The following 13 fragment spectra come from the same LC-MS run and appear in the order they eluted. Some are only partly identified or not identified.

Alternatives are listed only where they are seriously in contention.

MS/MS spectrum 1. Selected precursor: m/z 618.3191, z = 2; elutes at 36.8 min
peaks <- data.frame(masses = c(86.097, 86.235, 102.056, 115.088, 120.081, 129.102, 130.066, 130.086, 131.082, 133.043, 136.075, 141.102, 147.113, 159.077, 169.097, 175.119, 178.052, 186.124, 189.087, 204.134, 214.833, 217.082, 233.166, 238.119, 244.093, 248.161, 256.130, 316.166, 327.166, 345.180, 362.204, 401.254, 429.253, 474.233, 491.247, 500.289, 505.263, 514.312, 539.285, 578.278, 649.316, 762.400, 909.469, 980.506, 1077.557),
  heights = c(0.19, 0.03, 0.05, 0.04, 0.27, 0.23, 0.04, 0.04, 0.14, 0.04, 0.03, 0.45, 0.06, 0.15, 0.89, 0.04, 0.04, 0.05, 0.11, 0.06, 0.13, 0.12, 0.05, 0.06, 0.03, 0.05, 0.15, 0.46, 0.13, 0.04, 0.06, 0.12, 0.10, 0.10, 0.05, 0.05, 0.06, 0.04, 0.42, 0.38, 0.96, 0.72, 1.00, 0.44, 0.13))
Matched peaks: 147.113 y1 +K, 248.161 y2 +T, 362.204 y3 +N, 491.247 y4 +Q[Deamidated], 578.278 y5 +S, 649.316 y6 +A, 762.400 y7 +L, 909.469 y8 +F, 980.506 y9 +A, 1077.557 y10 +P, 539.285 y10++, 159.077 b2 +AS, 256.130 b3 +P, 327.166 b4 +A, 474.233 b5 +F, 129.102 y1-H2O, 130.086 y1-NH3, 345.180 y3-NH3, 238.119 b3-H2O, 131.082 a2, 141.102 internal PA-CO, 169.097 internal PA, 189.087 internal SQ[Deamidated]-CO, 217.082 internal SQ[Deamidated], 244.093 internal Q[Deamidated]N, 316.166 internal PAF, 429.253 internal PAFL, 500.289 internal PAFLA, 86.097 L/I immonium, 120.081 F immonium
ID: ASPAFLASQ[Deamidated]NTK
Reliability: 0.98
Modified residues: deamidation on Q9; Measured neutral mass: 1234.624 Da

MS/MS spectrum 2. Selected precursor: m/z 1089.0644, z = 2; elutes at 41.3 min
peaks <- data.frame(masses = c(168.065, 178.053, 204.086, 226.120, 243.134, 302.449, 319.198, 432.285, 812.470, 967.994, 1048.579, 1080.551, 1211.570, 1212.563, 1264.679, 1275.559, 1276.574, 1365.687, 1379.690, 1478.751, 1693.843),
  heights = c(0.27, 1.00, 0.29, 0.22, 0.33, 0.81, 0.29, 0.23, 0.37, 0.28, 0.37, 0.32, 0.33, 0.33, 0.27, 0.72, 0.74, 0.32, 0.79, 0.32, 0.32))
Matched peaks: 319.198 y3 +TAK, 432.285 y4 +L, 812.470 y8, 1048.579 y10 +HV, 1264.679 y12 +SQ[Deamidated], 1379.690 y13 +D, 1478.751 y14 +V, 1693.843 y16 +SQ, 967.994 y18++ +IQ, 243.134 b2 +LE, 1365.687 b12, 1080.551 precursor-NH3++
ID: LEIQSQVDSQ[Deamidated]HVGHSVLTAK
Reliability: 0.85
Modified residues: deamidation on Q10; Measured neutral mass: 2176.114 Da

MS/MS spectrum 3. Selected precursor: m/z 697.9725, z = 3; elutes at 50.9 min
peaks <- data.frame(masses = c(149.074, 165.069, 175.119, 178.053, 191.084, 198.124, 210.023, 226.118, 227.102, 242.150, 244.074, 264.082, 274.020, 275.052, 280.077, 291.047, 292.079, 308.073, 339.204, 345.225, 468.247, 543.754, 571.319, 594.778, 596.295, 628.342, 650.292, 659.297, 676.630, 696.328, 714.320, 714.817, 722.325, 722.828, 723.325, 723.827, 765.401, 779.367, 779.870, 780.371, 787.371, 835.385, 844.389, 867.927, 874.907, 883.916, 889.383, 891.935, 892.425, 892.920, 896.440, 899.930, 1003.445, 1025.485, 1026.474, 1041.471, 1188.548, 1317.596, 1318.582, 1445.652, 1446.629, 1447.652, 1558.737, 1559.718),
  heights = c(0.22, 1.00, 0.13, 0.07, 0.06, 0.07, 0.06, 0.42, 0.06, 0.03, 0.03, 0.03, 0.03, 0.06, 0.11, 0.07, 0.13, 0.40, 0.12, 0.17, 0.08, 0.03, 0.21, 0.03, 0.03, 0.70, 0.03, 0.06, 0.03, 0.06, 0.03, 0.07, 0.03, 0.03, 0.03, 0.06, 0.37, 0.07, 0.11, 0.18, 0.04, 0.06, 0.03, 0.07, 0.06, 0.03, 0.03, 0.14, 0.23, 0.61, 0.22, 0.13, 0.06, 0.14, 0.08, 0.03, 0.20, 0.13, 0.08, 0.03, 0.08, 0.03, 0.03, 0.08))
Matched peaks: 175.119 y1 +R, 345.225 y3 +GL, 571.319 y5 +PE, 628.342 y6 +G, 765.401 y7 +H, 896.440 y8 +M, 1025.485 y9 +E, 1188.548 y10 +Y, 594.778 y10++, 1317.596 y11 +Q[Deamidated], 659.297 y11++, 1446.629 y12 +Q[Deamidated], 723.827 y12++, 1559.718 y13 +L, 780.371 y13++, 844.389 y14++ +Q, 892.920 y15++ +P, 308.073 b2 +M[Oxidation]C[Carbamidomethyl], 650.292 y11-H2O++, 714.817 y12-H2O++, 835.385 y14-H2O++, 883.916 y15-H2O++, 244.074 b2-CH4SO, 280.077 a2, 198.124 internal PQ-CO, 226.118 internal PQ, 227.102 internal PE, 242.150 internal QL, 339.204 internal PQL, 468.247 internal PQLQ[Deamidated]
ID: M[Oxidation]C[Carbamidomethyl]PQLQ[Deamidated]Q[Deamidated]YEMHGPEGLR
Reliability: 0.60
Lower-ranked matches: M[Oxidation]C[Carbamidomethyl]PQ[Deamidated]LQQ[Deamidated]YEMHGPEGLR, 0.25; M[Oxidation]C[Carbamidomethyl]PQLQQ[Deamidated]YEMHGPEGLR via the M+1 peak, 0.10
Measured neutral mass: 2090.896 Da

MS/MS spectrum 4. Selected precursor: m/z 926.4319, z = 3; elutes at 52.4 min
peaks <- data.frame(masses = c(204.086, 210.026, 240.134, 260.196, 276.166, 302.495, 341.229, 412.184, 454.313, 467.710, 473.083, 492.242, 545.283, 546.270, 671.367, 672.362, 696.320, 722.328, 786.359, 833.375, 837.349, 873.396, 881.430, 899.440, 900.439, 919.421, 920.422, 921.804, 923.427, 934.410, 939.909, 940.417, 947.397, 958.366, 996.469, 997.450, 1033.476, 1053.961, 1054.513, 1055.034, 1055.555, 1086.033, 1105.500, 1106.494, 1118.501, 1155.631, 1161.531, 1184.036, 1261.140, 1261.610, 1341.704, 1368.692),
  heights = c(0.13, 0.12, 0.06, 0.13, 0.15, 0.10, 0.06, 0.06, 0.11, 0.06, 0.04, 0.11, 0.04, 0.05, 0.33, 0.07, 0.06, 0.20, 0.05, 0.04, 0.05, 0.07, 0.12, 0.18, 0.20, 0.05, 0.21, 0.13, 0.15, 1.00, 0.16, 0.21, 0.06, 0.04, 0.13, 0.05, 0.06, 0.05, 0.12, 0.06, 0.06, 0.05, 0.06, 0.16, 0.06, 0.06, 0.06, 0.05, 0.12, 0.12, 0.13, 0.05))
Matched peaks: 276.166 y2 +TR, 492.242 y4 +SE, 722.328 y6 +TE, 837.349 y7 +D, 934.410 y8 +P, 467.710 y8++, 1033.476 y9 +V, 1161.531 y10 +Q, 939.909 y17++, 996.469 y18++ +I, 1053.961 y19++ +D, 1118.501 y20++ +E, 786.359 b7, 899.440 b8 +I, 881.430 b8-H2O, 920.422 precursor-H2O+++, 900.439 b8 isotope, 940.417 y17++ isotope
ID: EGVQKEDIPPADLSDQVPDTESETR, carrying a sodium ion in place of a proton (+21.982 Da) at an undetermined site
Reliability: 0.40
Measured neutral mass: 2776.274 Da

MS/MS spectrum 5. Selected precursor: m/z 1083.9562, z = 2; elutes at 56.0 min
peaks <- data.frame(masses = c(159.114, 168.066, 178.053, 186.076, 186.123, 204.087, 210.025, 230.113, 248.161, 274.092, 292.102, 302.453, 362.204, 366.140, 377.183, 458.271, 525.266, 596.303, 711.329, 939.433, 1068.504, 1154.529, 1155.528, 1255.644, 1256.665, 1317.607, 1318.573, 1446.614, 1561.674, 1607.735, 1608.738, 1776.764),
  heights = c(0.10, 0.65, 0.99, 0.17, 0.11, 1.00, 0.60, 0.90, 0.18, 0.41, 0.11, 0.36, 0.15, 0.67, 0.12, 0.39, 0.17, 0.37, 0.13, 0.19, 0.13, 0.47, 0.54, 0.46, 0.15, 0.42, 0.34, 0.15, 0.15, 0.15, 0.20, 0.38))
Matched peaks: 248.161 y2 +TK, 362.204 y3 +N, 525.266 y4 +Y, 596.303 y5 +A, 711.329 y6 +D, 939.433 y8 +DL, 1154.529 y10 +SQ, 1317.607 y11 +Y, 1446.614 y12 +E, 1561.674 y13 +N[Deamidated], 230.113 b2 +TQ, 377.183 b3 +F, 1155.528 y10 isotope
ID: TQFNN[Deamidated]N[Deamidated]EYSQDLDAYNTK
Reliability: 0.40
Lower-ranked matches: TQFN[Deamidated]NN[Deamidated]EYSQDLDAYNTK, 0.30; TQFNN[Deamidated]NEYSQ[Deamidated]DLDAYNTK, 0.05; TQFN[Deamidated]N[Deamidated]NEYSQDLDAYNTK, 0.05
Measured neutral mass: 2165.898 Da

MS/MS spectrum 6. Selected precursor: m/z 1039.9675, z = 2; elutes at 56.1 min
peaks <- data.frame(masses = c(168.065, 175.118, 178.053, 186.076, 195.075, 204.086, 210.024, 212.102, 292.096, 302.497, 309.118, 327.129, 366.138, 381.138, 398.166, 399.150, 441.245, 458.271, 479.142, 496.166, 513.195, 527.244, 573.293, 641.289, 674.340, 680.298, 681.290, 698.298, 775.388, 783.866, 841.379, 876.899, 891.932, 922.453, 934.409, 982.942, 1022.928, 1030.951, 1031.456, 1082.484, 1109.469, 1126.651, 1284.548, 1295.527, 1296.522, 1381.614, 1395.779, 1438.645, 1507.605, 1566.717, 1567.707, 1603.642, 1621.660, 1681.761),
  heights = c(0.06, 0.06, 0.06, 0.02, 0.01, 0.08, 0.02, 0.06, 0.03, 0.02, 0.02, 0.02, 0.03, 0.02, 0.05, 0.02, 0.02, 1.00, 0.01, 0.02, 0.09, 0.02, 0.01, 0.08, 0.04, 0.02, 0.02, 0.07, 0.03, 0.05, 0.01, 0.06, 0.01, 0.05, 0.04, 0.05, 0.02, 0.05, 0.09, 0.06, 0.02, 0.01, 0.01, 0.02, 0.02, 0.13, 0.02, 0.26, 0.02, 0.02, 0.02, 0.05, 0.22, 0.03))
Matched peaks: 175.118 y1 +R, 458.271 y4 +PSV, 573.293 y5 +D, 674.340 y6 +T, 775.388 y7 +T, 922.453 y8 +F, 1082.484 y9 +C[Carbamidomethyl], 1284.548 y10 +W[Oxidation], 1381.614 y11 +P, 1438.645 y12 +G, 1566.717 y13 +K, 783.866 y13++, 1681.761 y14 +D, 841.379 y14++, 876.899 y15++ +A, 934.409 y16++ +D, 982.942 y17++ +P, 212.102 b2 +NP, 327.129 b3 +D, 398.166 b4 +A, 513.195 b5 +D, 641.289 b6 +K, 698.298 b7 +G, 1621.660 b14, 441.245 y4-NH3, 195.075 b2-NH3, 309.118 b3-H2O, 381.138 b4-NH3, 496.166 b5-NH3, 680.298 b7-H2O, 681.290 b7-NH3, 1603.642 b14-H2O, 1030.951 precursor-H2O++, 1031.456 precursor-NH3++, 399.150 internal PDAD, 527.244 internal PDADK, 1567.707 y13 isotope
ID: NPDADKGPW[Oxidation]C[Carbamidomethyl]FTTDPSVR
Reliability: 0.75
Measured neutral mass: 2077.920 Da

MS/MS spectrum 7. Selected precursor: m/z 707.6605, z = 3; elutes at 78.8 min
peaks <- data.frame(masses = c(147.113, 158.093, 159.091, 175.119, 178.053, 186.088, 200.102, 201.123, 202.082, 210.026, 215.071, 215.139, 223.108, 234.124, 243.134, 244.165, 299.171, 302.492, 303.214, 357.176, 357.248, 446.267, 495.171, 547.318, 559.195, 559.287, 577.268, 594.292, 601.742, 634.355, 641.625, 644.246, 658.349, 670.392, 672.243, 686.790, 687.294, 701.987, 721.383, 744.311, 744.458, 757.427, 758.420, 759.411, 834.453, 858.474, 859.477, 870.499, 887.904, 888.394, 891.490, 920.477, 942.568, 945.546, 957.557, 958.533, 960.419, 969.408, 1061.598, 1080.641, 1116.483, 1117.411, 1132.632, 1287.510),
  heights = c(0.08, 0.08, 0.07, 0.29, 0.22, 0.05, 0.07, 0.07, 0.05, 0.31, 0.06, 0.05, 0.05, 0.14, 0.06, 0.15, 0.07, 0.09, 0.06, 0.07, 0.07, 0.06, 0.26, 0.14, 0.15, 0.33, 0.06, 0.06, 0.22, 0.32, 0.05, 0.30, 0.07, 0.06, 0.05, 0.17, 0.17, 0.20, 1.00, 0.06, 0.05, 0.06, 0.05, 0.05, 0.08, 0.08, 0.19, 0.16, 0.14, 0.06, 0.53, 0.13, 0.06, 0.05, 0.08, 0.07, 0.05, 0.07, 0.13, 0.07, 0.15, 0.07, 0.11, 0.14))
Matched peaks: 175.119 y1 +R, 446.267 y4 +ASL, 547.318 y5 +T, 634.355 y6 +S, 721.383 y7 +S, 834.453 y8 +I, 891.490 y9 +G, 1061.598 y11 +GL, 1132.632 y12 +A, 887.904 y17++, 200.102 b3 +AGA, 1117.411 b11, 1287.510 b13 +LG, 158.093 y1-NH3, 701.987 precursor-NH3+++, 299.171 internal AGLG, 357.176 internal DAGL
ID: AGAFC[Carbamidomethyl]LSEDAGLGISSTASLR plus a potassium ion in place of a proton (+37.956 Da), site not determined
Reliability: 0.90
Measured neutral mass: 2119.960 Da

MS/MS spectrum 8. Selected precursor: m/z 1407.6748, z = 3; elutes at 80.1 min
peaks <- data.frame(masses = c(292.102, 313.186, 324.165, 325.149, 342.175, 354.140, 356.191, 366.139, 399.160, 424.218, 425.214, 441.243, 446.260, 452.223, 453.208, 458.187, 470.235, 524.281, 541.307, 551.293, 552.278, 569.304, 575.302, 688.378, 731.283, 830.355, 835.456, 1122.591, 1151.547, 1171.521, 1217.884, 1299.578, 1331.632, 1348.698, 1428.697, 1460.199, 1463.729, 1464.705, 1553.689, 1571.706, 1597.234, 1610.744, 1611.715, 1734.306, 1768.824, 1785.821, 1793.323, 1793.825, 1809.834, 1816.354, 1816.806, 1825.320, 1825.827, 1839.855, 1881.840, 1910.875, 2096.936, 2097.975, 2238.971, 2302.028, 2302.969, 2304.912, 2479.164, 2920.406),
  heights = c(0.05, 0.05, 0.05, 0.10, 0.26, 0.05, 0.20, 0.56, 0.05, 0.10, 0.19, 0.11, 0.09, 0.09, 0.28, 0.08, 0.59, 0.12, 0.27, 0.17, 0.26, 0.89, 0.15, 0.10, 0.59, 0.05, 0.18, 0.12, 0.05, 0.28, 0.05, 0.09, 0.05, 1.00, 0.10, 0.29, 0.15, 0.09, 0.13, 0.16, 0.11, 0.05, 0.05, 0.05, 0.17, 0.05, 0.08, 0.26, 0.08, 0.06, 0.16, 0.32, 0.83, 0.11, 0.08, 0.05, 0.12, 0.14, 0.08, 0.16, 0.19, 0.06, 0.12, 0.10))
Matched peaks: 446.260 y4, 575.302 y5 +E, 688.378 y6 +I, 835.456 y7 +F, 1122.591 y10 +SSI, 1348.698 y12 +PE, 1463.729 y13 +D, 1610.744 y14 +M[Oxidation], 1768.824 y16 +GT, 1839.855 y17 +A, 1910.875 y18 +A, 2479.164 y23, 1460.199 y27++, 1825.320 y35++, 356.191 b3 +VQQ, 470.235 b4 +N, 569.304 b5 +V, 1299.578 b13, 1611.715 b16 +PQS, 1816.354 y35-H2O++, 1816.806 y35-NH3++, 452.223 b4-H2O, 453.208 b4-NH3, 551.293 b5-H2O, 552.278 b5-NH3, 541.307 a5, 313.186 internal SKP, 342.175 internal QNV, 441.243 internal PQSK, 458.187 internal PSGTD, 1825.827 y35++ isotope
ID: VQQNVPSGTDTGDPQSKPLGDWAAGTM[Oxidation]DPESSIFIEDAIK via the M+3 peak
Reliability: 0.90
Modified residues: oxidation on M27; Measured neutral mass: 4220.003 Da (M+3 peak)

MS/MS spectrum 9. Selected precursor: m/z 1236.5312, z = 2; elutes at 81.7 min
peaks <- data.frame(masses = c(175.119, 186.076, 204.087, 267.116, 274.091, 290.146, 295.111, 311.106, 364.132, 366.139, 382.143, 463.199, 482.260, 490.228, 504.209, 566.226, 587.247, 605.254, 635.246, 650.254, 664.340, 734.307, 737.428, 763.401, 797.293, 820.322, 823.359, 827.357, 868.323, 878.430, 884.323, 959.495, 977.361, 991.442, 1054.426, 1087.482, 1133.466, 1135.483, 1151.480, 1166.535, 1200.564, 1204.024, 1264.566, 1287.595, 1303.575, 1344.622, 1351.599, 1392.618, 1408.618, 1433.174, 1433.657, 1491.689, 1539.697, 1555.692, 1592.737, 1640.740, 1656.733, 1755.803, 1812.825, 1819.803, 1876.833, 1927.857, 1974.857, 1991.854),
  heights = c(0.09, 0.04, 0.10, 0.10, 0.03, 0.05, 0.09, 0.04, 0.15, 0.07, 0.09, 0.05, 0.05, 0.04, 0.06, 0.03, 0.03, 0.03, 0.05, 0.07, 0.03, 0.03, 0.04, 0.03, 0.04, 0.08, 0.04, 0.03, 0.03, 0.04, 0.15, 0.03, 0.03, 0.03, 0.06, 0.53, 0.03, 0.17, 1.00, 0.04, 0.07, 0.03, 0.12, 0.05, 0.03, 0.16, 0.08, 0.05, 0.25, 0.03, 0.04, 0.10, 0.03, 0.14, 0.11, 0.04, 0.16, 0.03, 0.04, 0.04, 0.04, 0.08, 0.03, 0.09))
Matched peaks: 175.119 y1 +R, 290.146 y2 +D, 490.228 y4 +AE, 650.254 y5 +C[Carbamidomethyl], 797.293 y6 +M[Oxidation], 884.323 y7 +S, 1054.426 y9 +GL, 1151.480 y10 +P, 1264.566 y11 +L, 1351.599 y12 +S, 1408.618 y13 +G, 1555.692 y14 +F, 1656.733 y15 +T, 1819.803 y16 +Y, 1876.833 y17 +G, 1991.854 y18 +N[Deamidated], 295.111 b2 +MY, 382.143 b3 +S, 820.322 y7-CH4SO, 1087.482 y10-CH4SO, 1133.466 y10-H2O, 1200.564 y11-CH4SO, 1287.595 y12-CH4SO, 1344.622 y13-CH4SO, 1491.689 y14-CH4SO, 1592.737 y15-CH4SO, 1755.803 y16-CH4SO, 1812.825 y17-CH4SO, 1927.857 y18-CH4SO, 364.132 b3-H2O, 463.199 b4-H2O, 635.246 b6-H2O, 1303.575 b12-H2O, 267.116 a2
ID: MYSVN[Deamidated]GYTFGSLPGLSM[Oxidation]C[Carbamidomethyl]AEDR
Reliability: 0.99
Modified residues: deamidation on N5, oxidation on M17 and carbamidomethylation on C18; Measured neutral mass: 2471.048 Da

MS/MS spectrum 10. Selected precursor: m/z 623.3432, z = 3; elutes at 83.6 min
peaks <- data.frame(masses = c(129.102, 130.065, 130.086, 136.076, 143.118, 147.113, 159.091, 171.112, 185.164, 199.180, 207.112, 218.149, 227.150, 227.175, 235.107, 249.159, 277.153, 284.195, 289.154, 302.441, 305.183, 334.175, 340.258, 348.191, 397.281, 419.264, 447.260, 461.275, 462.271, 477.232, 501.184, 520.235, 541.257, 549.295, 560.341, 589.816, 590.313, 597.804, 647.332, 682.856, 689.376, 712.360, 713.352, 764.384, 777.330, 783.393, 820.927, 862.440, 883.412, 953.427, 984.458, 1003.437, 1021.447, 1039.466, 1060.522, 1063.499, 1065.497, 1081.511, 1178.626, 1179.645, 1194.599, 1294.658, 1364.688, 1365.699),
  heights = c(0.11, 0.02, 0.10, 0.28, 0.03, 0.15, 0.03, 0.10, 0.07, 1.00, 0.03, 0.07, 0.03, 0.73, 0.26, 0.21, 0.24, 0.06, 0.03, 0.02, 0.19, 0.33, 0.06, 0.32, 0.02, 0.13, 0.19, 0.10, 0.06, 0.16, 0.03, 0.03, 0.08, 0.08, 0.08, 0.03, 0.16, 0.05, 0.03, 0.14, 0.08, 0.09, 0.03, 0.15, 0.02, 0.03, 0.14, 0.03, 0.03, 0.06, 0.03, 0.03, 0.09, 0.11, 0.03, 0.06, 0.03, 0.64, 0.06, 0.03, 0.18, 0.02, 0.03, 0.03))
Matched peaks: 147.113 y1 +K, 1178.626 y10, 589.816 y10++, 764.384 y13++ +GYE, 820.927 y14++ +I, 227.175 b2 +LL, 340.258 b3 +I, 397.281 b4 +G, 560.341 b5 +Y, 689.376 b6 +E, 129.102 y1-H2O, 130.086 y1-NH3, 199.180 a2, 284.195 internal LIG, 334.175 internal IGY, 447.260 internal LIGY, 136.076 Y immonium, 159.091 W immonium, 590.313 y10++ isotope
ID: LLIGYENGTVVFWDLK via the M+1 peak
Reliability: 0.45
Measured neutral mass: 1867.008 Da (M+1 peak)

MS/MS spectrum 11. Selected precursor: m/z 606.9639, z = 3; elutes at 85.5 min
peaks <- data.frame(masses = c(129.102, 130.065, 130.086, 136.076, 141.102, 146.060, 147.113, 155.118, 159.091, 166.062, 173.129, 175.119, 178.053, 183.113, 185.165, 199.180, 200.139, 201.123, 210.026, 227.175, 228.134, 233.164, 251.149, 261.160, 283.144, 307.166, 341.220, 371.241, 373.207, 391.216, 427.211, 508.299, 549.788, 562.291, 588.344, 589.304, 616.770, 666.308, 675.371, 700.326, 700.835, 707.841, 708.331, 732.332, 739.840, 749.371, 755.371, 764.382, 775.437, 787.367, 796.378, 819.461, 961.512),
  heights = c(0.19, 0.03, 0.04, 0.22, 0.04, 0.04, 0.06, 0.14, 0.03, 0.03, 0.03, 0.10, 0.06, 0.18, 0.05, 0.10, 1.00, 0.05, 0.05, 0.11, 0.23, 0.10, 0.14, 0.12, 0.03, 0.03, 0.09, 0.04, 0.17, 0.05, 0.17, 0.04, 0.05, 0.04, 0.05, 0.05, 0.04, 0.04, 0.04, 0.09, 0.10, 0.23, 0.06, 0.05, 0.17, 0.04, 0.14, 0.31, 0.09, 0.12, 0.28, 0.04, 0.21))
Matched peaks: 147.113 y1 +K, 616.770 y11++, 666.308 y12++ +V, 739.840 y13++ +F, 796.378 y14++ +L, 228.134 b2 +NI, 341.220 b3 +L, 129.102 y1-H2O, 130.086 y1-NH3, 707.841 y13-CH4SO++, 764.382 y14-CH4SO++, 787.367 y14-H2O++, 200.139 a2, 159.091 W immonium
ID: NILFVIDVSGSM[Oxidation]WGVK + a calcium ion in place of two protons (+37.947 Da) (site open)
Reliability: 0.35
Lower-ranked matches: NILFVIDVSGSMW[Oxidation]GVK with a calcium ion in place of two protons (+37.947 Da) (unlocalised), 0.05
Measured neutral mass: 1817.870 Da

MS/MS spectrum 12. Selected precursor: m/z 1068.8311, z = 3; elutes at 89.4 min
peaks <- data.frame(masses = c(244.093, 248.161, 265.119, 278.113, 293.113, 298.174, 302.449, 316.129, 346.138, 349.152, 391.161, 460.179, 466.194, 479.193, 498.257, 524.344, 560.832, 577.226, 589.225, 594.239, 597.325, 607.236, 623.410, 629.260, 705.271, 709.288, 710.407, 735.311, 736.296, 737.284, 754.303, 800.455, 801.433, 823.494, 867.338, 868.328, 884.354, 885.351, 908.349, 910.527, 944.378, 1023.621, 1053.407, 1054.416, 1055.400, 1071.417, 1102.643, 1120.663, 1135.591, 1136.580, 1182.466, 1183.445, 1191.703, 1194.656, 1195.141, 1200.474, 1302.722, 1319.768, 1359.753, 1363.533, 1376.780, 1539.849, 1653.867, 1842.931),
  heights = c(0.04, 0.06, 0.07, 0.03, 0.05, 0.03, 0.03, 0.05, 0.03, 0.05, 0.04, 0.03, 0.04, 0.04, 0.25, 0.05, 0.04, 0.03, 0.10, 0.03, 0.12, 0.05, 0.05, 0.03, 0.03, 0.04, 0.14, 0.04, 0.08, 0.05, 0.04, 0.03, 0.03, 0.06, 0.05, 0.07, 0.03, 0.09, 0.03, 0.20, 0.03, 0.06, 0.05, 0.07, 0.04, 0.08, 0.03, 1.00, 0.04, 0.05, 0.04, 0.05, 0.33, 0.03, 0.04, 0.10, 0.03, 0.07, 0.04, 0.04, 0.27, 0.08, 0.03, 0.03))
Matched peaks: 248.161 y2 +TK, 498.257 y4 +SY, 597.325 y5 +V, 710.407 y6 +L, 823.494 y7 +L, 910.527 y8 +S, 1023.621 y9 +L, 1120.663 y10 +P, 560.832 y10++, 1191.703 y11 +A, 1319.768 y12 +Q, 1376.780 y13 +G, 1539.849 y14 +Y, 1653.867 y15 +N, 293.113 b2 +EY, 607.236 b5 +ANQ[Deamidated], 754.303 b6 +F, 885.351 b7 +M, 1071.417 b8 +W, 1200.474 b9 +E, 1363.533 b10 +Y, 1102.643 y10-H2O, 1302.722 y12-NH3, 1359.753 y13-NH3, 346.138 b3-H2O, 460.179 b4-H2O, 589.225 b5-H2O, 736.296 b6-H2O, 737.284 b6-NH3, 867.338 b7-H2O, 868.328 b7-NH3, 1053.407 b8-H2O, 1054.416 b8-NH3, 1182.466 b9-H2O, 1183.445 b9-NH3, 265.119 a2, 244.093 internal NQ[Deamidated], 278.113 internal NY, 298.174 internal PLS, 316.129 internal WE, 349.152 internal YAN, 391.161 internal NQ[Deamidated]F, 466.194 internal YSTN, 479.193 internal WEY, 524.344 internal PLSLL, 594.239 internal Q[Deamidated]FMW, 623.410 internal PLSLLV
ID: EYANQ[Deamidated]FMWEYSTNYGQAPLSLLVSYTK
Reliability: 0.85
Lower-ranked matches: EYAN[Deamidated]QFMWEYSTNYGQAPLSLLVSYTK, 0.10
Modified residues: deamidation on Q5; Measured neutral mass: 3203.471 Da

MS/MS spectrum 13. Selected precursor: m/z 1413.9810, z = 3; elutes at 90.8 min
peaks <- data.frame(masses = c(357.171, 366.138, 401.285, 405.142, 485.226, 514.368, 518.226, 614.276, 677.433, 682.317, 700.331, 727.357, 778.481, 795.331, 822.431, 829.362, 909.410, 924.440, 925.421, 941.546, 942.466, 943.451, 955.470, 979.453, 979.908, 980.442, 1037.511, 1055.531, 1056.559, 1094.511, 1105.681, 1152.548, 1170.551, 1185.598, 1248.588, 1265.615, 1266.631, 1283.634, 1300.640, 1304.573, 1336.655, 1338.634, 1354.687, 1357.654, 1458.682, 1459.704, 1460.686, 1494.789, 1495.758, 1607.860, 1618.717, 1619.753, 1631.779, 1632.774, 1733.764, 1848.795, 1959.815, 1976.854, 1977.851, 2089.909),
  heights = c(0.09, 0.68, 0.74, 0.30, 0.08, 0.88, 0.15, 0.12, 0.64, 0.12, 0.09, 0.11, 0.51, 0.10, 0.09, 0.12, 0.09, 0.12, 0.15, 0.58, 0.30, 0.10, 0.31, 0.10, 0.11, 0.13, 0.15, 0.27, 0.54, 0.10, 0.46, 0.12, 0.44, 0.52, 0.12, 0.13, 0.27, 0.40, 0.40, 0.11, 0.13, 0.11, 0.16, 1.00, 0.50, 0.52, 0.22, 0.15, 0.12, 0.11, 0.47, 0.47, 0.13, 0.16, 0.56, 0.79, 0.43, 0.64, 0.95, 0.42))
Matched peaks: 401.285 y3 +ILR, 514.368 y4 +L, 677.433 y5 +Y, 778.481 y6 +T, 941.546 y7 +Y, 1056.559 y8 +D, 1185.598 y9 +E, 1300.640 y10 +D, 1357.654 y11 +G, 1618.717 y13 +C[Carbamidomethyl]T, 1733.764 y14 +D, 1848.795 y15 +D, 1976.854 y16 +Q, 2089.909 y17 +I, 700.331 b7, 829.362 b8 +E, 942.466 b9 +L, 1055.531 b10 +L, 1170.551 b11 +D, 1283.634 b12 +I, 1354.687 b13 +A, 1632.774 b15 +N[Deamidated]Y, 1959.815 y16-NH3, 979.908 y16-H2O++, 682.317 b7-H2O, 924.440 b9-H2O, 925.421 b9-NH3, 1037.511 b10-H2O, 1152.548 b11-H2O, 1265.615 b12-H2O, 1266.631 b12-NH3, 1336.655 b13-H2O, 405.142 internal M[Oxidation]EQ, 518.226 internal LM[Oxidation]EQ, 614.276 internal PTGTQE, 1977.851 y16 isotope
ID: TNPTGTQELLDIAN[Deamidated]YLM[Oxidation]EQIQDDC[Carbamidomethyl]TGDEDYTYLILR via the M+1 peak
Reliability: 0.60
Lower-ranked matches: TNPTGTQELLDIANYLM[Oxidation]EQ[Deamidated]IQDDC[Carbamidomethyl]TGDEDYTYLILR via the M+1 peak, 0.25
Measured neutral mass: 4238.921 Da (M+1 peak)

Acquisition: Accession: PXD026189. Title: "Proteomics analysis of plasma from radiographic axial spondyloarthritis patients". The sample material stems from Homo sapiens. The sample: material: depleted plasma; treatment: adalimumab; clinical group: axial spondyloarthritis, responder. Proteins were proteolysed with trypsin. These spectra were measured on Q Exactive HF.